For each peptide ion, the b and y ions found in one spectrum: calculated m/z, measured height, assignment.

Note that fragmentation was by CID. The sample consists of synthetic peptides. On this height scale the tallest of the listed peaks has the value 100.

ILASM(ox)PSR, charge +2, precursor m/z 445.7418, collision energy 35
175.119|0.5 [y1]
227.175|31.4 [b2]
253.623|0.8 [y4(2+)]
262.151|0.2 [y2]
297.139|0.4 [y5(2+)]
298.213|6.2 [b3]
332.658|6.7 [y6(2+)]
359.204|14.5 [y3]
385.245|1.4 [b4]
389.200|5.5 [y7(2+)]
506.239|3.8 [y4]
532.280|8.3 [b5]
593.271|15.4 [y5]
629.333|0.2 [b6]
664.308|100.0 [y6]
716.365|0.4 [b7]
777.392|5.1 [y7]

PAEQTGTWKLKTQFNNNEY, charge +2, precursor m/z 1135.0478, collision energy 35
425.167|1.5 [y3]
426.198|10.5 [b4]
500.248|0.3 [b9(2+)]
527.246|5.2 [b5]
539.210|8.4 [y4]
579.265|1.1 [y9(2+)]
584.267|7.0 [b6]
653.253|8.3 [y5]
671.362|0.7 [b12(2+)]
685.315|8.4 [b7]
735.391|1.5 [b13(2+)]
800.321|15.6 [y6]
808.925|7.8 [b14(2+)]
843.418|7.0 [y13(2+)]
865.947|10.8 [b15(2+)]
871.394|17.7 [b8]
922.968|20.0 [b16(2+)]
928.380|10.4 [y7]
979.990|23.3 [b17(2+)]
986.482|12.8 [y16(2+)]
999.489|26.0 [b9]
1029.427|21.1 [y8]
1044.511|100.0 [b18(2+)]
1051.003|19.4 [y17(2+)]
1086.521|10.2 [y18(2+)]
1112.573|60.0 [b10]
1157.522|45.2 [y9]
1240.668|67.8 [b11]
1270.606|46.0 [y10]
1341.716|15.5 [b12]
1398.701|34.4 [y11]
1469.775|49.5 [b13]
1584.781|20.8 [y12]
1616.843|30.7 [b14]
1685.828|7.1 [y13]
1730.886|10.0 [b15]
1742.850|18.8 [y14]
1843.897|11.8 [y15]
1844.929|5.4 [b16]
1958.972|0.2 [b17]
1971.956|0.8 [y16]

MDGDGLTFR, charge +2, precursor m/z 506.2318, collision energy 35
175.119|4.5 [y1]
247.075|36.0 [b2]
297.174|0.2 [y5(2+)]
304.096|6.3 [b3]
322.187|16.3 [y2]
419.123|27.2 [b4]
423.235|58.6 [y3]
440.712|4.0 [y8(2+)]
476.145|5.8 [b5]
536.319|10.6 [y4]
589.229|17.7 [b6]
593.341|53.8 [y5]
690.276|3.5 [b7]
708.367|14.2 [y6]
765.389|100.0 [y7]
837.345|6.3 [b8]
880.416|54.1 [y8]

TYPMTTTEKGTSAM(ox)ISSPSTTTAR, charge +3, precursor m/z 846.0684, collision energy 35
246.156|0.6 [y2]
265.118|2.6 [b2]
275.153|0.3 [y5(2+)]
318.669|0.7 [y6(2+)]
347.204|1.1 [y3]
362.171|1.9 [b3]
367.196|3.4 [y7(2+)]
410.712|1.3 [y8(2+)]
448.251|3.7 [y4]
454.228|1.1 [y9(2+)]
493.212|2.4 [b4]
527.250|1.4 [b9(2+)]
549.299|3.3 [y5]
584.287|8.4 [y11(2+)]
594.259|4.8 [b5]
619.806|3.2 [y12(2+)]
636.331|3.8 [y6]
649.800|3.3 [b12(2+)]
663.322|2.5 [y13(2+)]
685.319|3.5 [b13(2+)]
695.307|4.9 [b6]
733.384|55.3 [y7]
742.357|5.0 [y15(2+)]
758.837|62.7 [b14(2+)]
796.355|5.3 [b7]
806.404|21.7 [y16(2+)]
815.379|27.9 [b15(2+)]
820.416|24.9 [y8]
858.895|3.4 [b16(2+)]
870.925|10.8 [y17(2+)]
902.411|11.8 [b17(2+)]
907.448|44.9 [y9]
921.449|8.2 [y18(2+)]
925.397|2.7 [b8]
950.937|0.8 [b18(2+)]
971.973|1.2 [y19(2+)]
994.453|3.9 [b19(2+)]
1020.532|11.3 [y10]
1022.497|14.9 [y20(2+)]
1044.977|2.2 [b20(2+)]
1053.492|2.3 [b9]
1088.017|3.0 [y21(2+)]
1095.501|2.0 [b21(2+)]
1110.514|1.9 [b10]
1136.543|100.0 [y22(2+)]
1167.567|3.9 [y11]
1181.543|0.8 [b23(2+)]
1211.561|2.1 [b11]
1238.604|2.2 [y12]
1298.593|1.2 [b12]
1325.637|0.7 [y13]
1369.630|2.6 [b13]
1426.684|0.3 [y14]
1516.666|1.7 [b14]
1611.801|0.2 [y16]
1803.814|0.7 [b17]

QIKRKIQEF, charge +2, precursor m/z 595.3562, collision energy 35
242.150|7.4 [b2]
295.129|1.5 [y2]
370.245|1.5 [b3]
410.737|1.3 [y6(2+)]
423.187|7.6 [y3]
448.295|18.9 [b7(2+)]
474.785|8.9 [y7(2+)]
512.817|100.0 [b8(2+)]
526.346|8.6 [b4]
531.327|12.2 [y8(2+)]
536.271|5.4 [y4]
654.441|5.3 [b5]
664.366|7.1 [y5]
767.525|20.6 [b6]
820.468|13.9 [y6]
895.584|8.0 [b7]
948.562|16.2 [y7]
1061.647|0.5 [y8]

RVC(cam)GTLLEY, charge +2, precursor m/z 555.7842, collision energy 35
182.081|27.8 [y1]
237.118|0.4 [b4(2+)]
256.177|2.8 [b2]
311.124|21.2 [y2]
344.184|1.7 [b6(2+)]
400.726|24.5 [b7(2+)]
416.207|7.4 [b3]
424.208|11.2 [y3]
465.247|100.0 [b8(2+)]
473.229|1.8 [b4]
537.292|15.0 [y4]
574.277|9.1 [b5]
638.340|1.0 [y5]
687.361|32.7 [b6]
695.361|2.7 [y6]
800.445|97.1 [b7]
855.392|4.7 [y7]
929.487|81.7 [b8]
954.460|0.1 [y8]

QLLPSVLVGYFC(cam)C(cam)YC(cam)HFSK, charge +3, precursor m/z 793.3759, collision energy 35
234.145|0.5 [y2]
242.150|2.7 [b2]
259.640|0.4 [y4(2+)]
355.234|6.3 [b3]
381.213|1.9 [y3]
421.187|1.5 [y6(2+)]
452.287|3.4 [b4]
501.202|1.3 [y7(2+)]
518.272|4.3 [y4]
539.319|0.4 [b5]
581.217|4.8 [y8(2+)]
638.387|2.2 [b6]
654.752|3.8 [y9(2+)]
678.303|4.1 [y5]
751.471|4.7 [b7]
814.328|7.4 [y12(2+)]
841.366|2.4 [y6]
850.540|0.5 [b8]
870.870|22.9 [y13(2+)]
920.404|2.4 [y14(2+)]
963.920|6.7 [y15(2+)]
999.457|1.2 [b16(2+)]
1001.397|3.9 [y7]
1012.447|100.0 [y16(2+)]
1068.989|41.8 [y17(2+)]
1072.991|1.1 [b17(2+)]
1116.507|2.2 [b18(2+)]
1125.531|3.0 [y18(2+)]
1161.427|3.1 [y8]
1217.693|0.4 [b11]
1308.496|3.7 [y9]
1377.724|0.4 [b12]
1471.559|0.7 [y10]
1528.581|1.5 [y11]
1627.649|0.3 [y12]

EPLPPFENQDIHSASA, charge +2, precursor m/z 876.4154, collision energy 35
248.124|0.1 [y3]
335.156|0.2 [y4]
340.187|0.6 [b3]
437.239|0.3 [b4]
472.215|5.0 [y5]
534.292|0.1 [b5]
536.239|0.1 [y10(2+)]
585.299|6.6 [y6]
609.773|10.8 [y11(2+)]
658.299|0.5 [y12(2+)]
681.361|0.2 [b6]
700.326|3.5 [y7]
706.826|100.0 [y13(2+)]
709.341|2.9 [b12(2+)]
752.857|2.9 [b13(2+)]
763.368|8.9 [y14(2+)]
788.376|5.7 [b14(2+)]
810.403|2.0 [b7]
828.385|6.2 [y8]
831.892|5.4 [b15(2+)]
924.446|1.3 [b8]
942.428|9.3 [y9]
1052.505|0.4 [b9]
1071.470|7.4 [y10]
1167.532|4.1 [b10]
1218.539|1.3 [y11]
1280.616|2.9 [b11]
1315.591|4.9 [y12]
1412.644|7.9 [y13]
1417.675|0.5 [b12]
1525.728|0.3 [y14]
1575.744|0.1 [b14]

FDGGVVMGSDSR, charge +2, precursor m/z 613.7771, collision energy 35
175.119|0.2 [y1]
262.151|11.5 [y2]
263.103|4.9 [b2]
320.124|1.9 [b3]
326.640|0.1 [y6(2+)]
376.174|0.4 [y7(2+)]
377.146|6.7 [b4]
377.178|6.7 [y3]
425.708|0.2 [y8(2+)]
454.219|0.1 [y9(2+)]
464.210|5.7 [y4]
476.214|22.7 [b5]
482.729|2.0 [y10(2+)]
521.231|51.8 [y5]
540.243|0.6 [y11(2+)]
575.282|18.7 [b6]
652.272|65.9 [y6]
706.323|19.8 [b7]
751.340|100.0 [y7]
763.344|2.9 [b8]
850.376|8.9 [b9]
850.409|8.9 [y8]
907.430|3.4 [y9]
964.452|16.6 [y10]
965.403|16.8 [b10]
1052.435|0.6 [b11]
1079.479|1.6 [y11]

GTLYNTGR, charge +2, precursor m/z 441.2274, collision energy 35
159.076|7.9 [b2]
175.119|1.1 [y1]
224.119|0.1 [y4(2+)]
232.140|6.2 [y2]
272.160|9.9 [b3]
305.651|0.5 [y5(2+)]
333.188|13.4 [y3]
362.193|100.0 [y6(2+)]
435.224|0.2 [b4]
447.231|47.3 [y4]
549.267|5.1 [b5]
610.294|97.2 [y5]
650.314|2.5 [b6]
707.336|0.9 [b7]
723.378|35.1 [y6]
824.426|0.1 [y7]

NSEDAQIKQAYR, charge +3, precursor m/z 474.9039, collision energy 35
175.119|0.9 [y1]
202.082|10.4 [b2]
269.143|0.6 [y4(2+)]
331.125|2.5 [b3]
333.190|3.5 [y5(2+)]
338.182|1.9 [y2]
389.732|3.8 [y6(2+)]
409.219|2.3 [y3]
443.717|1.3 [b8(2+)]
446.152|1.4 [b4]
453.761|18.6 [y7(2+)]
489.280|14.7 [y8(2+)]
507.746|0.2 [b9(2+)]
517.189|0.3 [b5]
537.278|5.0 [y4]
543.265|0.2 [b10(2+)]
546.793|26.5 [y9(2+)]
611.315|100.0 [y10(2+)]
624.796|0.1 [b11(2+)]
645.247|0.4 [b6]
654.831|29.5 [y11(2+)]
665.373|0.6 [y5]
758.332|0.5 [b7]
778.457|0.1 [y6]
886.427|0.2 [b8]
906.516|0.1 [y7]

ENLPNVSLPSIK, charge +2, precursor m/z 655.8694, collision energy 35
244.093|10.0 [b2]
260.197|1.5 [y2]
347.229|1.8 [y3]
357.177|12.2 [b3]
372.237|0.7 [y7(2+)]
429.258|0.6 [y8(2+)]
444.282|64.6 [y4]
454.230|0.4 [b4]
477.785|98.7 [y9(2+)]
534.327|19.1 [y10(2+)]
557.366|13.6 [y5]
568.273|7.0 [b5]
591.348|4.3 [y11(2+)]
644.398|66.7 [y6]
667.341|6.1 [b6]
743.466|7.8 [y7]
754.373|2.6 [b7]
857.509|4.2 [y8]
867.457|15.4 [b8]
954.562|100.0 [y9]
964.510|0.7 [b9]
1051.542|1.4 [b10]
1067.646|5.9 [y10]
1164.626|6.4 [b11]
1181.689|2.6 [y11]

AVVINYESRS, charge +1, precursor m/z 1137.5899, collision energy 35
349.183|16.4 [y3]
383.265|1.1 [b4]
478.226|4.2 [y4]
497.308|2.7 [b5]
641.289|10.6 [y5]
660.372|9.9 [b6]
755.332|8.9 [y6]
789.414|4.6 [b7]
868.416|7.2 [y7]
876.446|2.6 [b8]
967.484|4.3 [y8]
1032.547|100.0 [b9]
1066.553|2.9 [y9]

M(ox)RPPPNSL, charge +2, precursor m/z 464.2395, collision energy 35
132.102|0.3 [y1]
219.134|8.5 [y2]
249.628|1.0 [b4(2+)]
298.155|0.9 [b5(2+)]
304.144|87.9 [b2]
333.177|0.6 [y3]
355.176|4.3 [b6(2+)]
398.692|57.7 [b7(2+)]
401.197|1.9 [b3]
430.230|1.8 [y4]
498.249|1.0 [b4]
527.282|1.3 [y5]
595.302|0.6 [b5]
624.335|100.0 [y6]
709.345|14.5 [b6]
780.436|0.7 [y7]
796.377|4.1 [b7]